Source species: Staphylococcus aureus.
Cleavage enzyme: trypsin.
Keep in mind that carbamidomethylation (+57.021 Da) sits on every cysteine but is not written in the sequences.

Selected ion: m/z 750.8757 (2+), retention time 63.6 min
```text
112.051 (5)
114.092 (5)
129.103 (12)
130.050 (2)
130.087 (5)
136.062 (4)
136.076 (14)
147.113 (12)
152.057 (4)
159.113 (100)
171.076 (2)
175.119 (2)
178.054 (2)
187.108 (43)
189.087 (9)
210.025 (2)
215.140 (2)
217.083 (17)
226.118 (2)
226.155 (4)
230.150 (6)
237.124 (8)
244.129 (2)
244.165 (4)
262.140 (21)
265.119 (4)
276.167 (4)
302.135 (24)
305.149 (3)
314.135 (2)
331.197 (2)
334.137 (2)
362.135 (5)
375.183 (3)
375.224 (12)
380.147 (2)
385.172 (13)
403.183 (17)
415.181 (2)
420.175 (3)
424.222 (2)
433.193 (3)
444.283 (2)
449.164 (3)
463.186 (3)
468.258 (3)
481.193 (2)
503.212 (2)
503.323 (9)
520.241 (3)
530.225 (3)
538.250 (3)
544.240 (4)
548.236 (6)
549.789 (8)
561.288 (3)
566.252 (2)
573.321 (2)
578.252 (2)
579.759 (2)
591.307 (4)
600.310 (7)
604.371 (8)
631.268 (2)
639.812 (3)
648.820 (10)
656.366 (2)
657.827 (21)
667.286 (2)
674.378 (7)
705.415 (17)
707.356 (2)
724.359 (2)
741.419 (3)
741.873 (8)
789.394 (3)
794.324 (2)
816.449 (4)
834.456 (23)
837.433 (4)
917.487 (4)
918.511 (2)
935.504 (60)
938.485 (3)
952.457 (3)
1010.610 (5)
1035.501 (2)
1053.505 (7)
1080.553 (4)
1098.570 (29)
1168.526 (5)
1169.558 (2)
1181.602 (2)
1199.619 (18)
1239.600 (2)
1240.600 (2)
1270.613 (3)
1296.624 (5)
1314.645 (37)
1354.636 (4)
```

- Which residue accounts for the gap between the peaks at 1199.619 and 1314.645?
  The distance between the peaks is 115.026, which fits the residue mass of aspartate (D), 115.027.

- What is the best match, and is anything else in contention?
  SVDTYTETTKIDK
Certainty: confident

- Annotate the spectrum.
  m/z 159.113: a2
m/z 935.504: y8
m/z 187.108: b2
m/z 1314.645: y11
m/z 1098.570: y9
m/z 302.135: b3
m/z 834.456: y7
m/z 657.827: y11^2
m/z 262.140: y2
m/z 1199.619: y10
m/z 403.183: b4
m/z 217.083: internal DT
m/z 705.415: y6
m/z 136.076: imm(Y)
m/z 385.172: b4-H2O
m/z 129.103: y1-H2O
m/z 147.113: y1
m/z 375.224: y3
m/z 648.820: y11-H2O^2
m/z 189.087: internal DT-CO
m/z 503.323: y4
m/z 604.371: y5
m/z 237.124: internal TY-CO
m/z 549.789: y9^2
m/z 741.873: precursor-H2O^2
m/z 600.310: y10^2
m/z 548.236: b5-H2O
m/z 230.150: internal TK
m/z 1296.624: y11-H2O
m/z 362.135: internal DTY-H2O
m/z 130.087: y1-NH3
m/z 265.119: internal TY
m/z 917.487: y8-H2O
m/z 591.307: y10-H2O^2
m/z 1354.636: b12
m/z 1080.553: y9-H2O
m/z 816.449: y7-H2O
m/z 538.250: a5
m/z 433.193: internal TETT
m/z 468.258: y8^2
m/z 1240.600: b11+i
m/z 331.197: internal TTK
m/z 1181.602: y10-H2O
m/z 1239.600: b11
m/z 444.283: internal TTKI
m/z 380.147: internal DTY
m/z 566.252: b5
m/z 707.356: y12^2
m/z 244.129: y2-H2O
m/z 481.193: internal DTYT

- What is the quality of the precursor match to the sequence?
  Referenced to the computed m/z of 750.8750, the error is +0.9 ppm.

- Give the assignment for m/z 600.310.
  The signal at m/z 600.310 corresponds to y10^2, namely the last 10 residues (TYTETTKIDK), charge 2+.